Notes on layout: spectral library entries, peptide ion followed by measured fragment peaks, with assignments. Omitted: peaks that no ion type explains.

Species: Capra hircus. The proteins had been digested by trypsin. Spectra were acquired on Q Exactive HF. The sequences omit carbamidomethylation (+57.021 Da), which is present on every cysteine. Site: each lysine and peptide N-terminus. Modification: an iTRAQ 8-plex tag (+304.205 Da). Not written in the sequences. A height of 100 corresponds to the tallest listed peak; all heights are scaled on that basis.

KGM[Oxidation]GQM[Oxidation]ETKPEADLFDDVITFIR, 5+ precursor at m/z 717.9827
175.120 ; intensité 32 = y1
271.177 ; intensité 11 = y2-NH3
288.202 ; intensité 10 = y2
298.141 ; intensité 9 = internal-PEA
305.209 ; intensité 26 = intact tag
369.255 ; intensité 24 = b1 2+
413.169 ; intensité 25 = internal-PEAD
435.271 ; intensité 27 = y3
471.283 ; intensité 8 = b3 2+
536.320 ; intensité 100 = y4
563.824 ; intensité 16 = b5 2+
646.027 ; intensité 43 = b9 3+
649.402 ; intensité 88 = y5
659.406 ; intensité 12 = internal-KPE
748.471 ; intensité 12 = y6
783.413 ; intensité 16 = b13 3+
783.749 ; intensité 29 = b13 3+ isotope
863.497 ; intensité 17 = y7
978.528 ; intensité 24 = y8
Posterior probability: 0.99

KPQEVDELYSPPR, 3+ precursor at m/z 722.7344
102.055 ; intensité 19 = immonium E
112.087 ; intensité 14 = immonium R-NH3
136.075 ; intensité 20 = immonium Y
175.119 ; intensité 45 = y1
255.145 ; intensité 16 = y2-NH3
352.197 ; intensité 50 = y3-NH3
355.162 ; intensité 34 = internal-PQE
369.262 ; intensité 87 = b1 2+
456.256 ; intensité 27 = y4
546.335 ; intensité 16 = b4 2+
569.260 ; intensité 17 = internal-PQEVD
619.319 ; intensité 26 = y5
653.383 ; intensité 18 = b6 2+
717.909 ; intensité 19 = b7 2+
732.407 ; intensité 30 = y6
737.517 ; intensité 35 = b1
861.444 ; intensité 65 = y7
976.472 ; intensité 42 = y8
1075.538 ; intensité 31 = y9
1204.582 ; intensité 26 = y10
1429.692 ; intensité 100 = y12
Posterior probability: 0.99

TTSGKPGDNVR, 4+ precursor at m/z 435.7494
175.119 ; intensité 35 = y1
270.108 ; intensité 10 = internal-PGD
274.187 ; intensité 4 = y2
287.100 ; intensité 5 = internal-GDN
329.169 ; intensité 30 = y6 2+
371.205 ; intensité 5 = y3-NH3
384.152 ; intensité 10 = internal-PGDN
483.220 ; intensité 7 = internal-PGDNV
489.292 ; intensité 10 = b2-H2O
503.255 ; intensité 8 = y4
507.307 ; intensité 5 = b2
560.279 ; intensité 71 = y5
576.325 ; intensité 4 = b3-H2O
617.350 ; intensité 5 = y9 2+
640.305 ; intensité 10 = y6-NH3
657.331 ; intensité 100 = y6
Posterior probability: 0.99